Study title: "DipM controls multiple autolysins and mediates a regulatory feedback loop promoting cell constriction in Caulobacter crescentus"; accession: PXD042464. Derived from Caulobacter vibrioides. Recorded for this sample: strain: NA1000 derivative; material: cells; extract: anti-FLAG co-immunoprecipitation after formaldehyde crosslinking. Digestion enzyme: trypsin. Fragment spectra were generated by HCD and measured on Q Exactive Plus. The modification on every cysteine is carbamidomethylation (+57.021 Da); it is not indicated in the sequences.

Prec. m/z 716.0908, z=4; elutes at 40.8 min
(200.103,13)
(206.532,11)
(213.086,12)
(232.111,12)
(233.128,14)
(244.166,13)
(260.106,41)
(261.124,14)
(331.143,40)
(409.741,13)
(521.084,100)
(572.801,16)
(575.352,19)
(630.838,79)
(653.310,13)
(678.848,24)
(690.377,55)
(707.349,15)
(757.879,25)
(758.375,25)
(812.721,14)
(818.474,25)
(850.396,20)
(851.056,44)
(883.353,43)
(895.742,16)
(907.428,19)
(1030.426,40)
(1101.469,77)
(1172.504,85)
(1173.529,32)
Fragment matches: 575.352 y5 | 690.377 y6 +D | 818.474 y7 +K | 409.741 y7^2 | 572.801 y9^2 +YY | 678.848 y11^2 +PD | 707.349 y12^2 +G | 757.879 y13^2 +T | 850.396 y21^3 | 200.103 b3 +AAG | 1101.469 b10-H2O | 758.375 y13^2 M+1
Match: AAGLDYYNHNLDTGPDYYKDVVTTR (0.90)
Modifications: none; Monoisotopic mass: 2860.3304 Da; Bonds covered: 9 of 24; Protein match: Biotin synthase (bioB, B8H640); Taxon: Caulobacter vibrioides